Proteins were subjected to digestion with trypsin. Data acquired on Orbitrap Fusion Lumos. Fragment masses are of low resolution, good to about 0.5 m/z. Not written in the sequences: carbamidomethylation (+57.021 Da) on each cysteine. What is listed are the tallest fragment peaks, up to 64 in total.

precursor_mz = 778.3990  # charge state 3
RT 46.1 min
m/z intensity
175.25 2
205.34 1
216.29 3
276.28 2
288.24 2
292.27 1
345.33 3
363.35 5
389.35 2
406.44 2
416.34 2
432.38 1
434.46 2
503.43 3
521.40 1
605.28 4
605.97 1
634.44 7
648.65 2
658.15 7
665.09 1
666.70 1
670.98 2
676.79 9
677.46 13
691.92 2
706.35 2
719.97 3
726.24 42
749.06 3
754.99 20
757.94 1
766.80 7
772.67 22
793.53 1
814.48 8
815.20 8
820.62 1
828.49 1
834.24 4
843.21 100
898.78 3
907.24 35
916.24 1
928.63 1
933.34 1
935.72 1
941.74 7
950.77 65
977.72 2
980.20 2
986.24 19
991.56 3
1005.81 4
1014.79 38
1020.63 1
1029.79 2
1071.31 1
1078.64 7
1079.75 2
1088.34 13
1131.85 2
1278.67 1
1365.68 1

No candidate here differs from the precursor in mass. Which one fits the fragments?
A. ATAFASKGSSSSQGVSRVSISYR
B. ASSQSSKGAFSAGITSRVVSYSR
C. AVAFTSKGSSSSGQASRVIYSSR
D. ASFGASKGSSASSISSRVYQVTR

D. Counting the matched b and y ions gives 8 for A, 8 for B, 6 for C and 25 for D.

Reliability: high
Annotated peaks:
y1+: 175.25
b3-H2O+: 288.24
b4+: 363.35
b5-H2O+: 416.34
y4+: 503.43
y11++: 648.65
y20+++: 676.79
y12++: 691.92
y22+++: 754.99
prec-H2O+++: 772.67
y15++: 814.48
y16++: 843.21
y17++: 907.24
y18++: 950.77
b20++: 980.20
y19++: 986.24
y8-NH3+: 991.56
y20++: 1014.79
y9-NH3+: 1078.64
y9-NH3+ M+1: 1079.75
y21++: 1088.34